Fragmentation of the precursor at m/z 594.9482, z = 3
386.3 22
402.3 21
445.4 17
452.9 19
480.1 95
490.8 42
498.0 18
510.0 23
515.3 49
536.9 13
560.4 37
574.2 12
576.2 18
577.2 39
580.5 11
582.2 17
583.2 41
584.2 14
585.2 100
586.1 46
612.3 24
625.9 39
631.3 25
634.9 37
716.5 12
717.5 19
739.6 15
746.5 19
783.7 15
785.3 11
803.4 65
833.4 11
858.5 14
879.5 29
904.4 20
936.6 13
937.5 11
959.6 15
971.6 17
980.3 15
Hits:
1. VGMNISNYTGDADLNAK 0.99
Elemental formula: C74H119N21O28S; Theoretical neutral mass: 1781.8254 Da; Precursor mass error: -1.5 ppm; Precursor neutral mass: 1781.823 Da; Order not shown by the fragments: V1-I5, S6-N7, L14-N15, A16-K17
Interpreted peaks:
386.3 22 ?
402.3 21 b4 or y8 2+
445.4 17 y4
452.9 19 y9 2+
480.1 95 ?
490.8 42 b9 2+
498.0 18 ?
510.0 23 ?
515.3 49 b5
536.9 13 ?
560.4 37 y5
574.2 12 ?
576.2 18 ?
577.2 39 b11 2+
580.5 11 ?
582.2 17 ?
583.2 41 ?
584.2 14 ?
585.2 100 ?
586.1 46 ?
612.3 24 b12 2+
625.9 39 ?
631.3 25 y6
634.9 37 y12 2+
716.5 12 b7
717.5 19 b14-H2O 2+
739.6 15 ?
746.5 19 y7
783.7 15 b15 2+
785.3 11 ?
803.4 65 y8
833.4 11 ?
858.5 14 ?
879.5 29 b8
904.4 20 y9
936.6 13 ?
937.5 11 ?
959.6 15 ?
971.6 17 ?
980.3 15 b9

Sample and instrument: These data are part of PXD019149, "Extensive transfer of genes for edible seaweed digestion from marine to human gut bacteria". This sample is of Bacteroides thetaiotaomicron origin. Conditions of this sample: strain: 3731. enzyme=trypsin. Fragmentation: CID; instrument: LTQ Orbitrap Classic. Fragment tolerance: 0.5 m/z.